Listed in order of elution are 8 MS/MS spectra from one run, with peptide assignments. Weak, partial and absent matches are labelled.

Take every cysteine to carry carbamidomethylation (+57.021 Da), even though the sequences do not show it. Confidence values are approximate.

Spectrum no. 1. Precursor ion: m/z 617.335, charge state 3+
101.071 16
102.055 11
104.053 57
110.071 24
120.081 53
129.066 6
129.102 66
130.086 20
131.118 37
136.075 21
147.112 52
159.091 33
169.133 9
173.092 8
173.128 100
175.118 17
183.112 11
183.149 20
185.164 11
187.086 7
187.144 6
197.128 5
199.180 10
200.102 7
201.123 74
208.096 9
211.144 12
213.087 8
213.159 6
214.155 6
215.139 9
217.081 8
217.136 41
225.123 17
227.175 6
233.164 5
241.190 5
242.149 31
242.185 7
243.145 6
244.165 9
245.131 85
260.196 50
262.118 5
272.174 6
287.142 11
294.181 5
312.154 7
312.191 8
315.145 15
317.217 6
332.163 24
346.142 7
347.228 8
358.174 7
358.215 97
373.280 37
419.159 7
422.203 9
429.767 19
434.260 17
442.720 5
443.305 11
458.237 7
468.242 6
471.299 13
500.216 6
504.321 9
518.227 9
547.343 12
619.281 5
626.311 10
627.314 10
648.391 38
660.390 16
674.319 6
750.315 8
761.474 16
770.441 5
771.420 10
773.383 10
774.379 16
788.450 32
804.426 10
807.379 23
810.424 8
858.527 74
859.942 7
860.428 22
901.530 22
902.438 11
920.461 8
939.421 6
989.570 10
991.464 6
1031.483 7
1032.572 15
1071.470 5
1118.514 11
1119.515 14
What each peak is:
101.071  imm Q
104.053  imm M
120.081  imm F
129.102  y1-H2O
130.086  y1-NH3
147.112  y1
214.155  a2
225.123  b2-NH3
242.149  b2
242.185  y2-H2O
243.145  internal GGK
260.196  y2
294.181  internal PLT-H2O
312.191  internal PLT
347.228  y3
358.174  internal GGKD
422.203  b8-NH3²⁺
429.767  y8²⁺
434.260  y4
547.343  y5
648.391  y6
761.474  y7
804.426  y15²⁺
858.527  y8
859.942  y16-NH3²⁺
860.428  b8
989.570  y9
991.464  b9
Top candidate: LQGGKDFNMPLTISSLK selected as M+1
Estimated confidence: probable
PTMs: none
Precursor neutral mass: 1848.983 Da (M+1 peak)

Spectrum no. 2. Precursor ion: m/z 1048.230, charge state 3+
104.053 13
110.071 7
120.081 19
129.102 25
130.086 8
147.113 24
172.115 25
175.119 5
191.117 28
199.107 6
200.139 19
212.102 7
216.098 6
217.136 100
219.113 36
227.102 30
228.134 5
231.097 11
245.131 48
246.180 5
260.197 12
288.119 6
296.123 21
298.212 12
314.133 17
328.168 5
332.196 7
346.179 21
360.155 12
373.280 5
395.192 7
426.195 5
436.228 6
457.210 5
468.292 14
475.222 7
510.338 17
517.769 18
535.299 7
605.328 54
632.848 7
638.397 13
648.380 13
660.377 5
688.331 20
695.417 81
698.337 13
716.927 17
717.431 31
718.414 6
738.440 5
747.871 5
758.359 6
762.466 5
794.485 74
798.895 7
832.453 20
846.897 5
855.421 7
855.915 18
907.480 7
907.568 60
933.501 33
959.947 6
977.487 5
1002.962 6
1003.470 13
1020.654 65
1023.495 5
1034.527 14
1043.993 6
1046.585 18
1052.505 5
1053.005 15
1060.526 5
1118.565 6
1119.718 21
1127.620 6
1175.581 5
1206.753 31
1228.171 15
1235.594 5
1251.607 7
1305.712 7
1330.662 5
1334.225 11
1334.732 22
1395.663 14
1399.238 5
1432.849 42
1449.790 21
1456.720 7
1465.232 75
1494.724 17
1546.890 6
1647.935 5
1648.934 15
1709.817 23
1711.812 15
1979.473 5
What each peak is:
104.053  imm M
110.071  imm H
129.102  y1-H2O
130.086  y1-NH3
147.113  y1
199.107  internal PE-CO
200.139  internal IN-CO
212.102  internal NP
216.098  internal TN
217.136  a2
227.102  internal PE
228.134  internal IN
231.097  internal TE
245.131  b2
260.197  y2
288.119  internal TEG
296.123  internal PES-H2O
314.133  internal PES
328.168  b3-H2O
346.179  b3
373.280  y3
436.228  internal GQHI
457.210  b4-H2O
475.222  b4
510.338  y4
638.397  y5
688.331  b7
695.417  y6
698.337  b13²⁺
716.927  y13²⁺
717.431  y13²⁺ iso1
747.871  b14²⁺
794.485  y7
846.897  b16-NH3²⁺
855.421  b16²⁺
855.915  b16²⁺ iso1
907.568  y8
959.947  b18-NH3²⁺
1002.962  b19-H2O²⁺
1003.470  b19-NH3²⁺
1020.654  y9
1052.505  b20-H2O²⁺
1053.005  b20-NH3²⁺
1119.718  y10
1127.620  y20²⁺
1206.753  y11
1305.712  y24²⁺
1334.225  y25²⁺
1334.732  y25²⁺ iso1
1395.663  b13
1432.849  y13
1494.724  b14
1546.890  y14
1647.935  y15
1648.934  y15 iso1
1709.817  b16
Top candidate: MITEGGVSINHQQVTNPESVLIVGQHILK selected as M+1
Estimated confidence: probable
PTMs: none
Precursor neutral mass: 3141.668 Da (M+1 peak)

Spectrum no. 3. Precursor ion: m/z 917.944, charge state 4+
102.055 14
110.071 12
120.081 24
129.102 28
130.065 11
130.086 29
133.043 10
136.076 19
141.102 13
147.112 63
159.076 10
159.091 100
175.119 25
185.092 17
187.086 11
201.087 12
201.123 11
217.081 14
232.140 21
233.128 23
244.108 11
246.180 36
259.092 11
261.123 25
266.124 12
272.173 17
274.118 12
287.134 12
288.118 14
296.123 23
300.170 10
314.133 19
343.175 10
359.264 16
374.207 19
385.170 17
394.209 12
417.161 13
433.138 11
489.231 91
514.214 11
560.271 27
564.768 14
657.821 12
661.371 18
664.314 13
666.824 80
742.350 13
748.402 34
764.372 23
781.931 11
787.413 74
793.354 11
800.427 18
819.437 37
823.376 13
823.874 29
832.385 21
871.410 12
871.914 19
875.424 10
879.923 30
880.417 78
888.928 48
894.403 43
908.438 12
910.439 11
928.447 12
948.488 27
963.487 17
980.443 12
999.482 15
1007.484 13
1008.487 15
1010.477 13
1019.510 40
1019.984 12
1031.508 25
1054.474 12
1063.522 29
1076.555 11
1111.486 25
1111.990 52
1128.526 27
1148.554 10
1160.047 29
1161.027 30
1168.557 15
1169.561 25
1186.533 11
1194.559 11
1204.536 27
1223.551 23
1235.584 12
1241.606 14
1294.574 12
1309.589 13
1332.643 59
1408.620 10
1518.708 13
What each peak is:
102.055  imm E
110.071  imm H
129.102  y1-H2O
130.086  y1-NH3
133.043  imm C(cam)
136.076  imm Y
147.112  y1
246.180  y2
266.124  b2
288.118  internal SEA
296.123  internal PSE-H2O
314.133  internal PSE
359.264  y3
374.207  internal IPY
385.170  internal APSE
417.161  internal SEAE
489.231  internal PYLD
514.214  internal PSEAE
560.271  internal PYLDA
657.821  y13-H2O²⁺
661.371  y6
666.824  y13²⁺
748.402  y7
819.437  y8
823.376  b14-H2O²⁺
823.874  b14-NH3²⁺
832.385  b14²⁺
879.923  b15-H2O²⁺
880.417  b15-NH3²⁺
888.928  b15²⁺
928.447  b16-H2O²⁺
948.488  y9
1010.477  b17-NH3²⁺
1019.510  y10
1031.508  y20²⁺
1148.554  y11
1160.047  b20-NH3²⁺
1168.557  b20²⁺
1235.584  y12
1332.643  y13
1518.708  y15
Top candidate: QHNDECKHLLSLMGIPYLDAPSEAEASCAALVK selected as M+1
Estimated confidence: probable
PTMs: only the fixed ones
Precursor neutral mass: 3667.747 Da (M+1 peak)

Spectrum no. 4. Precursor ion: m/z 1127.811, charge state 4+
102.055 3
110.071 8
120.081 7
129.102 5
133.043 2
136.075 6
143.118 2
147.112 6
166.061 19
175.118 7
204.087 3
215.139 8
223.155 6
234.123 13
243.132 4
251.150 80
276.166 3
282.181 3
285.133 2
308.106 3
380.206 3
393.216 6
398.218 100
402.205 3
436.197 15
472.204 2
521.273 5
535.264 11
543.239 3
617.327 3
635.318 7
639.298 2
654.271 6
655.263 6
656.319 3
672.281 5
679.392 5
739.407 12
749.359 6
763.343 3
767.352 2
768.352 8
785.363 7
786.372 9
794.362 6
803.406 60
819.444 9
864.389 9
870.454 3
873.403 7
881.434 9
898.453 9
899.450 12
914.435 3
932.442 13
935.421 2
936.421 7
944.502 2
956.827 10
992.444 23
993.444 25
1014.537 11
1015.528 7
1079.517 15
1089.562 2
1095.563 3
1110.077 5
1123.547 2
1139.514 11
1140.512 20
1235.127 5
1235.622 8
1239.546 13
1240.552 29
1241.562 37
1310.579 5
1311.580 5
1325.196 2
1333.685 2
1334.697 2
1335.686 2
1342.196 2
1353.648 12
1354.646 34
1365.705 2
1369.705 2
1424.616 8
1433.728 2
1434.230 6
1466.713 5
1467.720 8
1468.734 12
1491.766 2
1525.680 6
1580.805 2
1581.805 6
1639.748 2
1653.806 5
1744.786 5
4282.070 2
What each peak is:
102.055  imm E
110.071  imm H
120.081  imm F
133.043  imm C(cam)
136.075  imm Y
175.118  y1
223.155  a2
251.150  b2
276.166  y2
436.197  y3
472.204  internal NDEL
535.264  y4
749.359  y6
864.389  y7
935.421  y8
992.444  y9
993.444  y9 iso1
1079.517  b9-NH3
1123.547  precursor-NH3⁴⁺
1139.514  y10
1240.552  y11
1241.562  y11 iso1
1353.648  y12
Top candidate: IHCTQTLLEGDGPKTYWTRELANDELILTFGADDVVCTR
Estimated confidence: probable
PTMs: only the fixed ones
Precursor neutral mass: 4507.215 Da

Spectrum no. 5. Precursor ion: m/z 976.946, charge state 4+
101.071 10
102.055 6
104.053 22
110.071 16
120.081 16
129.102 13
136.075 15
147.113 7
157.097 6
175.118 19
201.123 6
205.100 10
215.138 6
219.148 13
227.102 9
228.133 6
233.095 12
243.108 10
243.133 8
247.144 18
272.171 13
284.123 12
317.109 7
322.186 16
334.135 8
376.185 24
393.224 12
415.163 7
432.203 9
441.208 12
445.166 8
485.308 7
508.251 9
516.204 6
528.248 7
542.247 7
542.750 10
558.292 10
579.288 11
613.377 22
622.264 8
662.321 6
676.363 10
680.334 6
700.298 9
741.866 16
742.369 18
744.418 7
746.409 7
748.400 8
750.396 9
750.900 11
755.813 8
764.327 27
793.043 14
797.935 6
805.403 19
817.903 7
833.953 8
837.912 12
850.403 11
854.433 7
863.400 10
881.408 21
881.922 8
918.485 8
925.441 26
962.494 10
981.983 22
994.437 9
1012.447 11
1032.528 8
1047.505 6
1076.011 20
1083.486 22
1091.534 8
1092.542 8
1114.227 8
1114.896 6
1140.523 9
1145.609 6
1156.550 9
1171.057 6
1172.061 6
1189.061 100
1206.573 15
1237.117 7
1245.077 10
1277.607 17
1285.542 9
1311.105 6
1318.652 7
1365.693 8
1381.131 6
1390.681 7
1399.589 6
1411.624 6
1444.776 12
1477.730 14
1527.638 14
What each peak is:
101.071  imm Q
102.055  imm E
104.053  imm M
110.071  imm H
175.118  y1
201.123  internal IS
215.138  internal LE-CO
227.102  internal PE
228.133  internal NL
243.108  internal NQ
243.133  internal LE
284.123  internal PEG
317.109  internal SDN
322.186  b3
415.163  internal PEGM
432.203  b9-H2O²⁺
441.208  b9²⁺
445.166  internal SDNQ
508.251  b5
528.248  internal PEGMI
542.247  b11²⁺
542.750  b11²⁺ iso1
579.288  b6
613.377  y5
662.321  b7-H2O
680.334  b7
700.298  b14²⁺
744.418  y6
755.813  b15-NH3²⁺
764.327  b15²⁺
793.043  y21³⁺
863.400  b9-H2O
881.408  b9
881.922  y15²⁺
925.441  y16²⁺
962.494  y8
981.983  y17²⁺
994.437  b10-H2O
1012.447  b10
1047.505  y18²⁺
1076.011  y19²⁺
1083.486  b11
1091.534  y9
1092.542  y9 iso1
1189.061  y21²⁺
1285.542  b13
1318.652  y11
1399.589  b14
1527.638  b15
Top candidate: ALHGEATNSMASDNQPEGMISESLDNLESMMPNKVR selected as M+1
Estimated confidence: probable
PTMs: none
Precursor neutral mass: 3903.755 Da (M+1 peak)

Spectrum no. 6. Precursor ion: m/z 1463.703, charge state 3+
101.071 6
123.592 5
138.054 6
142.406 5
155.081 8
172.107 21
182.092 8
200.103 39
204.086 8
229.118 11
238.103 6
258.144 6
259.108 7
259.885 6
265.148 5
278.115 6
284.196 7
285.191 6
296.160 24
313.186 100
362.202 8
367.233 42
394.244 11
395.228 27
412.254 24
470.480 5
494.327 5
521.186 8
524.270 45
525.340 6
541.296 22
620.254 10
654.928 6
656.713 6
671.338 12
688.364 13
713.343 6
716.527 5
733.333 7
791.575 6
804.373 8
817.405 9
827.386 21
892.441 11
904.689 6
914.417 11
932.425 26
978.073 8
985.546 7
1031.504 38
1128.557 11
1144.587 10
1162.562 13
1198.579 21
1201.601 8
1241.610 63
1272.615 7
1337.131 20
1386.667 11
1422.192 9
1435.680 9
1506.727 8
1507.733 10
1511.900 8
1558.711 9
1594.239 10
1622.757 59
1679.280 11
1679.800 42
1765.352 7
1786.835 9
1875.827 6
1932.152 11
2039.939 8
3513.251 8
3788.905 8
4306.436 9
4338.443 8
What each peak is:
101.071  a1
172.107  a2
182.092  b2-H2O
200.103  b2
229.118  internal VE
258.144  y2-NH3
284.196  internal ALV
285.191  a3
296.160  b3-NH3
313.186  b3
362.202  y3
394.244  b4-H2O
395.228  b4-NH3
412.254  b4
521.186  internal EFED
524.270  b5-NH3
541.296  b5
671.338  b6-NH3
688.364  b6
713.343  y6
817.405  b7
827.386  y7
914.417  b8-H2O
932.425  b8
1031.504  b9
1144.587  b10
1162.562  y21²⁺
1201.601  b11
1241.610  y11
1435.680  y13
1506.727  y14
1507.733  y14 iso1
1558.711  y28²⁺
1594.239  y29²⁺
1622.757  b30²⁺
1679.280  y31²⁺
Top candidate: QALVEFEDVLGACNAVNYAADNQIYIAGHPAFVNYSTSQK selected as M+1
Estimated confidence: likely
Precursor neutral mass: 4388.087 Da (M+1 peak)

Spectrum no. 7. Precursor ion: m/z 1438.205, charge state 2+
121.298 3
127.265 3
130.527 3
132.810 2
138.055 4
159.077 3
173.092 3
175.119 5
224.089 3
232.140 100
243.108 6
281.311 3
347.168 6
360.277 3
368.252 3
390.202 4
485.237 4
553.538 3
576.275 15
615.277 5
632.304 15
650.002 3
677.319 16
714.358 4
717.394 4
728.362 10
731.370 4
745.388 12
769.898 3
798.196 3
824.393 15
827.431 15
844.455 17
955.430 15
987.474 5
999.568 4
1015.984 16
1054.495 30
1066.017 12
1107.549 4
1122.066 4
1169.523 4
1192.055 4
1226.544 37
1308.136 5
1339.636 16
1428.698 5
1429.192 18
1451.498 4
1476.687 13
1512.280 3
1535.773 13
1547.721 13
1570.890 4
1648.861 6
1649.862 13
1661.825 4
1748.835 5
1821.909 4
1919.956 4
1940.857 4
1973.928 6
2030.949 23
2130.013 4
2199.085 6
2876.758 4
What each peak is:
159.077  internal TG
173.092  internal TA
175.119  y1
232.140  y2
243.108  internal NQ
347.168  y3
390.202  b3
485.237  internal ENQL
576.275  y6
615.277  b5-NH3
632.304  b5
677.319  y7
717.394  a6
728.362  b6-NH3
745.388  b6
824.393  y8
827.431  b7-NH3
844.455  b7
955.430  y9
987.474  y19²⁺
1015.984  y20²⁺
1054.495  y10
1122.066  y22²⁺
1169.523  y11
1226.544  y12
1339.636  y13
1428.698  precursor-H2O²⁺
1429.192  precursor-NH3²⁺
1476.687  y14
1535.773  b14
1547.721  y15
1648.861  b15
1649.862  b15 iso1
1919.956  b18
1973.928  y19
2030.949  y20
2130.013  y21
Top candidate: LFENQLVGPESIAHIGDVMFTGTADGR selected as M+1
Estimated confidence: probable
PTMs: none
Precursor neutral mass: 2874.395 Da (M+1 peak)

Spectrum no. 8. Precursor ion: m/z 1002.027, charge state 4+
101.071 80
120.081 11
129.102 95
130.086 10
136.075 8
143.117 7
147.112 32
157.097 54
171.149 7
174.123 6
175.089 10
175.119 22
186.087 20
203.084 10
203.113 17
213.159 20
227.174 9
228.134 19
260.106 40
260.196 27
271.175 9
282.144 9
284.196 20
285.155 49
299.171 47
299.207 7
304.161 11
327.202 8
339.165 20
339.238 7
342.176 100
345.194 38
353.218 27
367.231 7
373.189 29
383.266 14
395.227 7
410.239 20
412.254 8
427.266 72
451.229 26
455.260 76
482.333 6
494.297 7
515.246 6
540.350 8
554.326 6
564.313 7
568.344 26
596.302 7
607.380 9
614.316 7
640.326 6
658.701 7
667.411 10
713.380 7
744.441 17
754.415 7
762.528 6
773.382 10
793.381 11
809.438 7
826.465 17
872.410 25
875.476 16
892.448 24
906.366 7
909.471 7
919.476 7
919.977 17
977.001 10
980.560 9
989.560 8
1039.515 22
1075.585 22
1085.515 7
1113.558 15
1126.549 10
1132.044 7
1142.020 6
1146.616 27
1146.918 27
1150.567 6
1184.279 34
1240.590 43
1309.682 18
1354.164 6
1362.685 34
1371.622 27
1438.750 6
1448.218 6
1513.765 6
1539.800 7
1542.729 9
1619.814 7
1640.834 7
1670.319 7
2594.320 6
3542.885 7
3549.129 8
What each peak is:
101.071  imm Q
120.081  imm F
129.102  a2
130.086  y1-NH3
136.075  imm Y
147.112  y1
157.097  b2
260.196  y2
284.196  internal GII
285.155  b3
299.171  internal QGI
339.238  internal PIK
342.176  b4
383.266  internal GIIV
412.254  internal QGII
427.266  a5
455.260  b5
540.350  a6
568.344  b6
607.380  y5
667.411  b7
744.441  y6
875.476  y7
919.476  y16²⁺
919.977  y16²⁺ iso1
1075.585  y9
1309.682  y11
1354.164  y24-NH3²⁺
1362.685  y24²⁺
1619.814  y29²⁺
Top candidate: GVQGIIVVNTEGIPIKSTMDNPTTTQYASLMHSFILK selected as M+1
Estimated confidence: likely
Runners-up: GVQGIIVVNTEGIPIKSTMDNPTTTQ[Deamidated]YASLMHSFILK (unlikely)
The 1 Da shift has two readings: isotope or deamidation.
Precursor neutral mass: 4004.079 Da (M+1 peak)

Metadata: Organism of origin: Homo sapiens. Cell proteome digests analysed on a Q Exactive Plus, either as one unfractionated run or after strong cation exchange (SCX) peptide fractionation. Sample conditions: method: strong cation exchange fractionation; extract: strong cation exchange peptide fraction; fraction: SCX fraction X. enzyme=trypsin. The fragments were produced by HCD.